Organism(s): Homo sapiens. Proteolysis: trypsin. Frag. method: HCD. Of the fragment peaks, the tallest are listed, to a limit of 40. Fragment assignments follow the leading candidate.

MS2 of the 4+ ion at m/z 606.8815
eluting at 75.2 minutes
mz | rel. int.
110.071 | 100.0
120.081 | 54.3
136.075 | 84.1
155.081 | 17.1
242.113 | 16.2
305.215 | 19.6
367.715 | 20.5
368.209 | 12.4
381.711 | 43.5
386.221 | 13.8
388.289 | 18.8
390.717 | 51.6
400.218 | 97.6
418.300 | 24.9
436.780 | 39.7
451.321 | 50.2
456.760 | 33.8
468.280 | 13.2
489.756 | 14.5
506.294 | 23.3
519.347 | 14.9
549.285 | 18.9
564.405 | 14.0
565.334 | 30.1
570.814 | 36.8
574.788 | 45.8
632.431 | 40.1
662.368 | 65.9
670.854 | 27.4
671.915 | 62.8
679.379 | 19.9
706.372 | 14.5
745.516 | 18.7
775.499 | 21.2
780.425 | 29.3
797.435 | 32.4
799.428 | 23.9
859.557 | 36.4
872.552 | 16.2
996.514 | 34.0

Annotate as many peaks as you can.
136.075 = immonium Y; 671.915 = b6^2; 451.321 = y1; 436.780 = y5^2; 797.435 = b4; 775.499 = y4; 305.215 = cleaved tag; 872.552 = y5; 564.405 = y2; 468.280 = b1

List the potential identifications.
(+304.21)-YLTDIK(+304.21)PLPPNIK(+304.21) [99%]

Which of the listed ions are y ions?
y1, y2, y4 and y5.

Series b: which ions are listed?
b1, b4 and b6.